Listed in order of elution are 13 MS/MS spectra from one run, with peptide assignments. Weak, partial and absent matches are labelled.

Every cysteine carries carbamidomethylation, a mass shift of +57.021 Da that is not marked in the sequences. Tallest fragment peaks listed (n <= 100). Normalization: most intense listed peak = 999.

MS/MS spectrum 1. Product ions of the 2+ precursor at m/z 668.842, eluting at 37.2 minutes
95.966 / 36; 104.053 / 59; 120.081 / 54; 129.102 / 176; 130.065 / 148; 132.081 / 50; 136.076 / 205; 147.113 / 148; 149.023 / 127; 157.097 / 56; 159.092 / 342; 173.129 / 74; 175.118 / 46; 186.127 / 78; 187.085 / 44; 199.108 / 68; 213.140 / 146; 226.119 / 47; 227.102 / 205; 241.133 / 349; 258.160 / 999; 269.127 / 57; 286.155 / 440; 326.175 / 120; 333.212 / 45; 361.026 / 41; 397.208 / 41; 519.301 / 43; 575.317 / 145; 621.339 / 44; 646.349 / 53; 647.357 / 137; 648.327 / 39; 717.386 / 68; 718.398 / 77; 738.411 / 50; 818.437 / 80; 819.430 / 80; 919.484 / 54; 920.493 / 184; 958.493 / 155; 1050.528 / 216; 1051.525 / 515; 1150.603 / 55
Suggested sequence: WVMTTAAGGGASVK at M+1
Chance of being right: 95%
Molecular formula: C58H94N16O18S
Bond coverage: 8 of 13
Labelled peaks:
147.113: y1 +K
333.212: y3 +SV
575.317: y7
646.349: y8 +A
717.386: y9 +A
818.437: y10 +T
919.484: y11 +T
1050.528: y12 +M
286.155: b2 +WV
129.102: y1-H2O
258.160: a2
104.053: M immonium
159.092: W immonium
647.357: y8+i
920.493: y11+i
1051.525: y12+i

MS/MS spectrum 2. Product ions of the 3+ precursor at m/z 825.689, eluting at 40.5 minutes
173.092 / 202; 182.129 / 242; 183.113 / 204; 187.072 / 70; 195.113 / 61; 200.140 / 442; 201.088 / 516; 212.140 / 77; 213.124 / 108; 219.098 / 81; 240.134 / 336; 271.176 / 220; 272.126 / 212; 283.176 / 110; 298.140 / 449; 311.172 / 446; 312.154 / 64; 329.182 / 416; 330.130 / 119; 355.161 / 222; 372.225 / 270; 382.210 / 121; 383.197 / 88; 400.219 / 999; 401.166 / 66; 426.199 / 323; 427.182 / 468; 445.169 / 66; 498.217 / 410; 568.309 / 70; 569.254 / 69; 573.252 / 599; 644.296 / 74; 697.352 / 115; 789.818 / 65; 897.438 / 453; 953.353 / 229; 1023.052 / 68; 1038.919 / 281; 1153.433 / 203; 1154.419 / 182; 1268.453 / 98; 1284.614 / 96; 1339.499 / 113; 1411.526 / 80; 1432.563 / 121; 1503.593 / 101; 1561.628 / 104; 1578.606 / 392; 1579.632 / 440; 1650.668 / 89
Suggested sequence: KAEAPAEEAPAAADAEAAEAPAADAE and a potassium ion in place of a proton (+37.956 Da), position not fixed by the fragments
Chance of being right: 90%
Labelled peaks:
219.098: y2 +AE
573.252: y6
644.296: y7 +A
953.353: y10 +AAE[+37.9559]
1153.433: y12 +AE
1268.453: y13 +D
1339.499: y14 +A
1578.606: y17 +PAA
200.140: b2 +KA
329.182: b3 +E
400.219: b4 +A
568.309: b6 +PA
697.352: b7 +E
897.438: b9 +EA
201.088: y2-H2O
182.129: b2-H2O
183.113: b2-NH3
311.172: b3-H2O
312.154: b3-NH3
382.210: b4-H2O
383.197: b4-NH3
240.134: b5-H2O²⁺
372.225: a4
187.072: int(AD)
272.126: int(AEA)
298.140: int(EAP)
330.130: int(AEE)
355.161: int(PAAD)
401.166: int(AEEA)
426.199: int(PAAAD)
427.182: int(PAEE)
498.217: int(PAEEA)

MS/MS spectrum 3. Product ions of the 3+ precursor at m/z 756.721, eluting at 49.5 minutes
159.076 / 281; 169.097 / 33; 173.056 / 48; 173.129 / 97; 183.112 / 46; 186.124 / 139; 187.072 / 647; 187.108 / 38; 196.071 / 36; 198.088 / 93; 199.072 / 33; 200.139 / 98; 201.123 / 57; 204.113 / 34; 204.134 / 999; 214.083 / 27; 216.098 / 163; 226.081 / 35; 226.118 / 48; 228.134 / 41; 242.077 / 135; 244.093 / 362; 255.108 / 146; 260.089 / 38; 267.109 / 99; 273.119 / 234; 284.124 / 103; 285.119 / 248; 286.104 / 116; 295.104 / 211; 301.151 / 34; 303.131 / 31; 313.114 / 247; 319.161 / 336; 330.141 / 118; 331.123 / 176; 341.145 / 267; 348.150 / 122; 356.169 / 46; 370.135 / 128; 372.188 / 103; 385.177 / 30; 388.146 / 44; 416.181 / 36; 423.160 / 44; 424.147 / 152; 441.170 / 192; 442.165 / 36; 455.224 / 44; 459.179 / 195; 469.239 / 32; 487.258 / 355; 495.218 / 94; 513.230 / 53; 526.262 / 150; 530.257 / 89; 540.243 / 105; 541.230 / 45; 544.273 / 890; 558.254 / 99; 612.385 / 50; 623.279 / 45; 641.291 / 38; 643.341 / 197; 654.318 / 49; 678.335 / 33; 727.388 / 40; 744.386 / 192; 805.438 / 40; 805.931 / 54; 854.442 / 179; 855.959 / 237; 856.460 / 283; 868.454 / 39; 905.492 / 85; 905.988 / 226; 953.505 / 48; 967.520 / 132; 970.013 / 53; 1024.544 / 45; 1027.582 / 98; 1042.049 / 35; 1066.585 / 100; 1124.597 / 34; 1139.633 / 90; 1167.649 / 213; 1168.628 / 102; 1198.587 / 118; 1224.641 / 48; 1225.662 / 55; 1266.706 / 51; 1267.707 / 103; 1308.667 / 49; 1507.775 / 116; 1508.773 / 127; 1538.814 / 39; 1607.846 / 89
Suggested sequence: AN[+0.9840]GSQVTVGVRPEDITVGPADGK
Chance of being right: 99%
Molecular formula: C95H158N28O36
Bond coverage: 14 of 22
Labelled peaks:
204.134: y2 +GK
319.161: y3 +D
487.258: y5 +PA
544.273: y6 +G
643.341: y7 +V
744.386: y8 +T
1198.587: y12
727.388: y14²⁺ +VR
805.438: y16²⁺ +VG
855.959: y17²⁺ +T
905.492: y18²⁺ +V
187.072: b2 +AN[+0.9840]
244.093: b3 +G
331.123: b4 +S
459.179: b5 +Q
558.254: b6 +V
186.124: y2-H2O
187.108: y2-NH3
301.151: y3-H2O
372.188: y4-H2O
469.239: y5-H2O
526.262: y6-H2O
226.081: b3-H2O
313.114: b4-H2O
441.170: b5-H2O
442.165: b5-NH3
540.243: b6-H2O
541.230: b6-NH3
641.291: b7-H2O
854.442: b17-NH3²⁺
159.076: a2
216.098: a3
303.131: a4
530.257: a6
169.097: int(PA)
173.056: int(N[+0.9840]G)
173.129: int(VT-CO)
183.112: int(VT-H2O)
200.139: int(QV-CO)
201.123: int(VT)
226.118: int(GPA)
228.134: int(QV)
242.077: int(N[+0.9840]GS-H2O)
255.108: int(GSQ-H2O)
260.089: int(N[+0.9840]GS)
273.119: int(GSQ)
284.124: int(PAD)
341.145: int(GPAD)
388.146: int(N[+0.9840]GSQ)
856.460: y17²⁺+i

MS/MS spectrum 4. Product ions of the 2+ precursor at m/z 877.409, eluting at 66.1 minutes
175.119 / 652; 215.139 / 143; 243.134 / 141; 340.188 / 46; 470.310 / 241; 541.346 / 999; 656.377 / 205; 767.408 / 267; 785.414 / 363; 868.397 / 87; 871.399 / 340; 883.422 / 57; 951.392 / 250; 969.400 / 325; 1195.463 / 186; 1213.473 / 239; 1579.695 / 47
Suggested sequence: ELLAGQGFDEDAPVVR and a calcium ion in place of two protons (+37.947 Da), position not fixed by the fragments
Chance of being right: 40%
Competing matches: something else (prob. 60%)
Labelled peaks:
175.119: y1 +R
470.310: y4 +PVV
541.346: y5 +A
656.377: y6 +D
785.414: y7 +E
243.134: b2 +EL
969.400: b9
1213.473: b11 +ED
1579.695: b15
767.408: y7-H2O
951.392: b9-H2O
1195.463: b11-H2O
215.139: a2
868.397: p-H2O²⁺

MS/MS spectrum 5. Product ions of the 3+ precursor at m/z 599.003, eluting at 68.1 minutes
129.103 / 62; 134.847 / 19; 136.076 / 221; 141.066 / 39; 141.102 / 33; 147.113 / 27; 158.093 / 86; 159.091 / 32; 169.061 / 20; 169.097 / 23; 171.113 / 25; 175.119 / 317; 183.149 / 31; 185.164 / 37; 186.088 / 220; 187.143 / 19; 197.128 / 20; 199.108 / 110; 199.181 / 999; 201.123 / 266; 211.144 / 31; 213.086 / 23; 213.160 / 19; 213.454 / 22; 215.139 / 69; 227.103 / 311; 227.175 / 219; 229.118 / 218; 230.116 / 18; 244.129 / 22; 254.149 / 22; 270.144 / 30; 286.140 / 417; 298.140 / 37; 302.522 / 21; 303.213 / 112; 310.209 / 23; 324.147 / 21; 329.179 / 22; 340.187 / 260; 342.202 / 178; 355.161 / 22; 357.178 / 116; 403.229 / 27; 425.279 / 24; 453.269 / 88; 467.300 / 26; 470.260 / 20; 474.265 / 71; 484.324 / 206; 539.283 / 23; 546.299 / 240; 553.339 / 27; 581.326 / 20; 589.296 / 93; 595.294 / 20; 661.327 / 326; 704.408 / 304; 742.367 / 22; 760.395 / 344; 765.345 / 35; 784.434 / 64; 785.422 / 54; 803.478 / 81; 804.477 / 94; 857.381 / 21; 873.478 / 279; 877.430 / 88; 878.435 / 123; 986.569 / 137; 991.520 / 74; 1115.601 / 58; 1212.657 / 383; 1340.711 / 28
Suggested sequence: LIDLGAPEIIVN[+0.9840]NEKR
Chance of being right: 98%
Molecular formula: C79H135N21O26
Bond coverage: 12 of 15
Labelled peaks:
175.119: y1 +R
303.213: y2 +K
546.299: y4 +NE
661.327: y5 +N[+0.9840]
760.395: y6 +V
873.478: y7 +I
986.569: y8 +I
1115.601: y9 +E
1212.657: y10 +P
1340.711: y12 +GA
227.175: b2 +LI
342.202: b3 +D
158.093: y1-NH3
199.181: a2
141.102: int(AP-CO)
169.097: int(AP)
171.113: int(LG)
185.164: int(IV-CO)
199.108: int(PE-CO)
201.123: int(ID-CO)
213.160: int(IV)
227.103: int(PE)
229.118: int(ID)
286.140: int(DLG)
298.140: int(APE)
340.187: int(PEI)
355.161: int(GAPE)
357.178: int(DLGA)
453.269: int(PEII)

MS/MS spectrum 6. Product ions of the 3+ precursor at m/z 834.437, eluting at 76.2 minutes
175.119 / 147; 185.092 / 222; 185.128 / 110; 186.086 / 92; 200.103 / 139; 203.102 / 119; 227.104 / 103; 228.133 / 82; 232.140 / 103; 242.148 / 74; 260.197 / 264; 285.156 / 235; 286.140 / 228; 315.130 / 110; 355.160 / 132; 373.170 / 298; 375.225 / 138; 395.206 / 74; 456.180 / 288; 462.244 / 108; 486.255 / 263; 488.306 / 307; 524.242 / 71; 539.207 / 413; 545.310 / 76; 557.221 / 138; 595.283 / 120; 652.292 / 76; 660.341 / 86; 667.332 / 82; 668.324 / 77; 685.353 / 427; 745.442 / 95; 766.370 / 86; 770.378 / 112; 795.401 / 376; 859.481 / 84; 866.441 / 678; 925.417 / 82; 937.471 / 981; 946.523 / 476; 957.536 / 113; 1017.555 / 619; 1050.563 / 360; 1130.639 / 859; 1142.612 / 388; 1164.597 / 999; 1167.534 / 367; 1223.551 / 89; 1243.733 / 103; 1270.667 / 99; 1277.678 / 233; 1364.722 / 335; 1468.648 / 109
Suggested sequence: LAQDTGVPEEN[+0.9840]TIIASNGTVIDLK at M+2
Chance of being right: 65%
Competing matches: LAQDTGVPEENTIIASNGTVIDLK at M+3 (prob. 25%)
The 1 Da shift has two readings: isotope or deamidation.
Labelled peaks, assuming the first:
260.197: y2 +LK
375.225: y3 +D
488.306: y4 +I
745.442: y7 +GTV
859.481: y8 +N
946.523: y9 +S
1017.555: y10 +A
1130.639: y11 +I
1243.733: y12 +I
185.128: b2 +LA
685.353: b7
667.332: b7-H2O
668.324: b7-NH3
315.130: int(AQD)
373.170: int(DTGV)

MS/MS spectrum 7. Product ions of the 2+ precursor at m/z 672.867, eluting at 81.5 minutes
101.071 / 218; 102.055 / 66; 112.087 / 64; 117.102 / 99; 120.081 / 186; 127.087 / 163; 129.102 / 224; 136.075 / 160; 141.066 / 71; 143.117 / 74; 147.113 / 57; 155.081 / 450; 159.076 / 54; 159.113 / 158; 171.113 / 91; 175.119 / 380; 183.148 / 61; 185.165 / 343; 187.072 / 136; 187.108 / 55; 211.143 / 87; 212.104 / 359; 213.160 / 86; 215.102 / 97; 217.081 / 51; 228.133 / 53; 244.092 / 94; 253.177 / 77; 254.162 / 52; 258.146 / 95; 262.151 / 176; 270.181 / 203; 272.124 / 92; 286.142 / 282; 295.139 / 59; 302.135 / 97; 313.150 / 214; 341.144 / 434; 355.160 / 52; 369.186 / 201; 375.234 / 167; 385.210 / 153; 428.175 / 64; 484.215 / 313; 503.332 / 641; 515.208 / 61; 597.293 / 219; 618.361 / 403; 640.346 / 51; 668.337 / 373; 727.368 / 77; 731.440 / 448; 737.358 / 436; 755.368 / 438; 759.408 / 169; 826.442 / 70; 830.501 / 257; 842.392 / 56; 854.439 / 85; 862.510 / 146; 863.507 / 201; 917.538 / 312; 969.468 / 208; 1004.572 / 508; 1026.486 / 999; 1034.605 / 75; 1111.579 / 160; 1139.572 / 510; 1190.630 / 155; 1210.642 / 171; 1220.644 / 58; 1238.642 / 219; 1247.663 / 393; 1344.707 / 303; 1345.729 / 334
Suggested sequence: PGGESSVIDKLSR
Chance of being right: 90%
Molecular formula: C56H97N17O21
Bond coverage: 12 of 12
Labelled peaks:
175.119: y1 +R
262.151: y2 +S
375.234: y3 +L
503.332: y4 +K
618.361: y5 +D
731.440: y6 +I
830.501: y7 +V
917.538: y8 +S
1004.572: y9 +S
1190.630: y11 +GE
1247.663: y12 +G
155.081: b2 +PG
212.104: b3 +G
341.144: b4 +E
428.175: b5 +S
515.208: b6 +S
727.368: b8 +VI
842.392: b9 +D
127.087: a2
313.150: a4
1344.707: p
244.092: int(GGE)
102.055: E immonium
112.087: R-NH3 immonium

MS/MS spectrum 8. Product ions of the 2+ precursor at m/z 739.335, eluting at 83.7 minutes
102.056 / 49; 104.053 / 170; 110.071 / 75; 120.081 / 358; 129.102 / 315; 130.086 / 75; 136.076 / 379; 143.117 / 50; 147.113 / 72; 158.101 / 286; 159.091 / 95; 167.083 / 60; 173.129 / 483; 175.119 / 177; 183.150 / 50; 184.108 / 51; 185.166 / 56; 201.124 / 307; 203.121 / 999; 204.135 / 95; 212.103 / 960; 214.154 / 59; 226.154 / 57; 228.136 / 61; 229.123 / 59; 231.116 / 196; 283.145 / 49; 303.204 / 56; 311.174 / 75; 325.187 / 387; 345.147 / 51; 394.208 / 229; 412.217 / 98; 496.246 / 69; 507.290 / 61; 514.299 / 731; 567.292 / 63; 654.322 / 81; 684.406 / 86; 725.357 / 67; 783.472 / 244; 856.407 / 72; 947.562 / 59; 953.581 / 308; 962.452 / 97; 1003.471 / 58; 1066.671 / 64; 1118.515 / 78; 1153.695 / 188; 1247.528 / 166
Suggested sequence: MVEDFMASAWYK
Chance of being right: 90%
Molecular formula: C68H96N14O19S2
Bond coverage: 9 of 11
Labelled peaks:
147.113: y1 +K
496.246: y3 +WY
567.292: y4 +A
654.322: y5 +S
725.357: y6 +A
856.407: y7 +M
1003.471: y8 +F
1118.515: y9 +D
1247.528: y10 +E
231.116: b2 +MV
129.102: y1-H2O
130.086: y1-NH3
203.121: a2
102.056: E immonium
104.053: M immonium
120.081: F immonium
136.076: Y immonium
159.091: W immonium

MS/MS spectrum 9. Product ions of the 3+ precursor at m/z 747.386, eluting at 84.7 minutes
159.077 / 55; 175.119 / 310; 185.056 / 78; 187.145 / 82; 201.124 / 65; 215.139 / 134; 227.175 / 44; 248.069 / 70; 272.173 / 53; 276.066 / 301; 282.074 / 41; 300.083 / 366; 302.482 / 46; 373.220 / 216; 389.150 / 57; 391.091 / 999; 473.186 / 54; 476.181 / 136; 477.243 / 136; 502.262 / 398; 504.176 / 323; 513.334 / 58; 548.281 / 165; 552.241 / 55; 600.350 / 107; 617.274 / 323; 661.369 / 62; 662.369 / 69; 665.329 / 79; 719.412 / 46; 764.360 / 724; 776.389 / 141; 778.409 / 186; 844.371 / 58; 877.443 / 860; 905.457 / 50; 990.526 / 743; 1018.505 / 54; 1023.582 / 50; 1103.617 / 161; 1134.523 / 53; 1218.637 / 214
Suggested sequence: GHDEILLLTLDNGADLASTNR at M+2
Chance of being right: 85%
Competing matches: something else (prob. 15%)
Molecular formula: C94H156N28O35
Bond coverage: 9 of 20
Labelled peaks:
175.119: y1 +R
477.243: y4 +STN
548.281: y5 +A
661.369: y6 +L
776.389: y7 +D
1018.505: y10 +NGA
552.241: b5
665.329: b6 +L
778.409: b7 +L
662.369: y6+i

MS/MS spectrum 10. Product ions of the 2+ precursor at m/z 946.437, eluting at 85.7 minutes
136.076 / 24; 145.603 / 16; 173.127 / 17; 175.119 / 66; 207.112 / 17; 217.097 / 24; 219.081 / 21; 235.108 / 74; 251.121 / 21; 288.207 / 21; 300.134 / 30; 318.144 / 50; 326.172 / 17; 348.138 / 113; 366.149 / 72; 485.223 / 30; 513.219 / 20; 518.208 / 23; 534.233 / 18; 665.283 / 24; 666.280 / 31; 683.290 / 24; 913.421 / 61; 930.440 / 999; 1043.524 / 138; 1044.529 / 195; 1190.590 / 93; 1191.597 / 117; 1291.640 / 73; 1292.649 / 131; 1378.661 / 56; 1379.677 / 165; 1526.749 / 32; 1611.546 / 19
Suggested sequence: none found

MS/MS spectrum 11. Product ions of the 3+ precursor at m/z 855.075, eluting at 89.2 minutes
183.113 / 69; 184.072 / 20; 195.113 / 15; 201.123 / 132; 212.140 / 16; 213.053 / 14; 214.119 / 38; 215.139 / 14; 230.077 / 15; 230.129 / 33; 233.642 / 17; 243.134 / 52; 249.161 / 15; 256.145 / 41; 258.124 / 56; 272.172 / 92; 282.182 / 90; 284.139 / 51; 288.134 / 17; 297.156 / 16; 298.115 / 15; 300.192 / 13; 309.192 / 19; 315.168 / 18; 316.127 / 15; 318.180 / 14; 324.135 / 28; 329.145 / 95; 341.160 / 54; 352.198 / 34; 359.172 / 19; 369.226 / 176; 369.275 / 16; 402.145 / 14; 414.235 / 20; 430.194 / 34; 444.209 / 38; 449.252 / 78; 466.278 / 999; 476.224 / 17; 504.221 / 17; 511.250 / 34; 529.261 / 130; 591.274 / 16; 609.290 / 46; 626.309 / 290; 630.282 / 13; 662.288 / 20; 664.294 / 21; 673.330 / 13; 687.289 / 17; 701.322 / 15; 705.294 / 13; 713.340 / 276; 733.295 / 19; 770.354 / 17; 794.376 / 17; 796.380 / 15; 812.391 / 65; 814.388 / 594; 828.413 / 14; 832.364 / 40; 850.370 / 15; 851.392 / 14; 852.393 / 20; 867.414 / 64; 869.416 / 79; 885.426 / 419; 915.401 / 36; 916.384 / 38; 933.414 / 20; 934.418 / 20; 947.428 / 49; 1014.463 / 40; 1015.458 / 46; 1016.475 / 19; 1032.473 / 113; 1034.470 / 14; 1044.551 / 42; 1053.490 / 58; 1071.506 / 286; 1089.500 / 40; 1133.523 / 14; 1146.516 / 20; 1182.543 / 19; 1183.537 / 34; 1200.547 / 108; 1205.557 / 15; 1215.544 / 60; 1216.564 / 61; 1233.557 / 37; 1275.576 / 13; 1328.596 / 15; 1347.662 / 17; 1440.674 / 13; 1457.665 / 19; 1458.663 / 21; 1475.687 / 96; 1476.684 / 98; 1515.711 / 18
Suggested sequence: VTVDDPWGYGASLEWATSCPPPR at M+2
Chance of being right: 90%
Molecular formula: C115H165N29O36S
Bond coverage: 12 of 22
Labelled peaks:
272.172: y2 +PR
369.226: y3 +P
466.278: y4 +P
233.642: y4²⁺
626.309: y5 +C
713.340: y6 +S
814.388: y7 +T
885.426: y8 +A
1071.506: y9 +W
1200.547: y10 +E
1016.475: y18²⁺
201.123: b2 +VT
300.192: b3 +V
352.198: y3-NH3
449.252: y4-NH3
796.380: y7-H2O
867.414: y8-H2O
1053.490: y9-H2O
1182.543: y10-H2O
183.113: b2-H2O
282.182: b3-H2O
609.290: b6-H2O
852.393: b8-H2O
1015.458: b9-H2O
195.113: int(PP)
215.139: int(LE-CO)
230.129: int(WA-CO)
243.134: int(LE)
256.145: int(PW-CO)
258.124: int(WA)
284.139: int(PW)
288.134: int(EW-CO)
316.127: int(EW)
341.160: int(PWG)
359.172: int(WAT)
504.221: int(PWGY)
1183.537: y10-H2O+i

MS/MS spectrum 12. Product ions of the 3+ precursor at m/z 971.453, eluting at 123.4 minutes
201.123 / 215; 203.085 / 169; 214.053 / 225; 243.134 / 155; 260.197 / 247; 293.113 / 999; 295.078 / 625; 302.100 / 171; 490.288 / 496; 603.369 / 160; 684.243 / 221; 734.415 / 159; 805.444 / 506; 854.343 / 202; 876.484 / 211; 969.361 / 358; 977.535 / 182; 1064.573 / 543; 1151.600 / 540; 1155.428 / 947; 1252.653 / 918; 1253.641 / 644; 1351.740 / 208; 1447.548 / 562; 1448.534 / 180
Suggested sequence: MMPEYGLDSEYELVTSSTAAMLTELK at M+3
Chance of being right: 90%
Molecular formula: C126H201N27O45S3
Bond coverage: 11 of 25
Labelled peaks:
260.197: y2 +LK
490.288: y4 +TE
603.369: y5 +L
734.415: y6 +M
805.444: y7 +A
876.484: y8 +A
977.535: y9 +T
1064.573: y10 +S
1151.600: y11 +S
1252.653: y12 +T
1351.740: y13 +V
201.123: int(VT)
203.085: int(AM)
243.134: int(EL)
293.113: int(EY)

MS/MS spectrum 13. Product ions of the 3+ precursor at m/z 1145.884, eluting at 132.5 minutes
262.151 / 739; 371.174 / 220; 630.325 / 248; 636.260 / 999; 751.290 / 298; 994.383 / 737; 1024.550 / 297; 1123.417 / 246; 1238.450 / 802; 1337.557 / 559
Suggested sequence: VM[+15.9949]SAIQPAIAECGLVLALDQVDEGWDGSDDSR at M+2
Chance of being right: 35%
Competing matches: VMSAIQP[+15.9949]AIAECGLVLALDQVDEGWDGSDDSR at M+2 (prob. 25%); something else (prob. 40%)
These differ only in where the modification sits.
Labelled peaks, assuming the first:
262.151: y2 +SR
636.260: y6
751.290: y7 +D
994.383: y9 +GW
1123.417: y10 +E
1238.450: y11 +D

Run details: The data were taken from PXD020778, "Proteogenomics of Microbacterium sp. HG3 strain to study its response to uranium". The sample was prepared from Microbacterium sp. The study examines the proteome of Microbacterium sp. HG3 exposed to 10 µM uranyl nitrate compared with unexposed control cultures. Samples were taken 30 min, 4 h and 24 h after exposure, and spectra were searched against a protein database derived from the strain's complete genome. Sample details: strain: HG3. The proteins were cleaved with trypsin. Spectra were acquired on Q Exactive HF.